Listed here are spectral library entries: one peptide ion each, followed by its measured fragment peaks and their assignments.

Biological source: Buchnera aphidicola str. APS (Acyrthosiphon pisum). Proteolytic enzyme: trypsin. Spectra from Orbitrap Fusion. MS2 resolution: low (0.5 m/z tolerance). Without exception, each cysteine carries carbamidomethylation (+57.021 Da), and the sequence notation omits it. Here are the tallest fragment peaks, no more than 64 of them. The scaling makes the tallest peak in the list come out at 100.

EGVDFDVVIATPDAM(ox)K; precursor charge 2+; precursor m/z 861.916
<pre>
120.2 : 65.1 (imm F)
129.0 : 88.8
136.2 : 57.0
147.1 : 39.2 (y1)
159.2 : 44.3 (a2)
171.2 : 72.0
175.2 : 34.9
183.2 : 34.2
185.2 : 71.6
187.1 : 59.8 (b2)
199.1 : 53.8
201.1 : 53.6
211.1 : 34.4
213.2 : 31.7
215.2 : 44.4
227.3 : 34.0
228.2 : 44.2
229.2 : 35.6
243.2 : 39.4
263.2 : 31.4
267.2 : 49.3
268.1 : 35.1
285.2 : 34.7
299.2 : 33.9
378.2 : 33.9
383.1 : 74.4
410.2 : 35.2
477.3 : 46.5
492.2 : 32.9
513.3 : 77.0
531.4 : 33.7
532.6 : 33.2
576.4 : 32.7
577.4 : 100.0 (y5)
578.4 : 32.6 (y5 isotope)
583.1 : 45.5
584.5 : 36.0
591.4 : 32.4
615.4 : 37.7
643.7 : 32.8
645.3 : 70.9 (b6-H2O)
678.4 : 48.1 (y6)
685.4 : 45.1
686.4 : 33.5
720.1 : 37.3
744.3 : 37.0
746.7 : 38.8
748.7 : 52.4
749.4 : 89.0 (y7)
762.3 : 40.8 (b7)
763.4 : 34.1
797.2 : 32.6
798.5 : 46.4
837.7 : 34.9
852.2 : 37.8
897.6 : 48.8
902.8 : 50.3
918.7 : 46.4
959.5 : 54.8
960.6 : 35.2
961.6 : 68.0 (y9)
976.9 : 39.5
1172.8 : 47.0
1175.8 : 51.9 (y11)
</pre>
Confidence in the match: high, 99%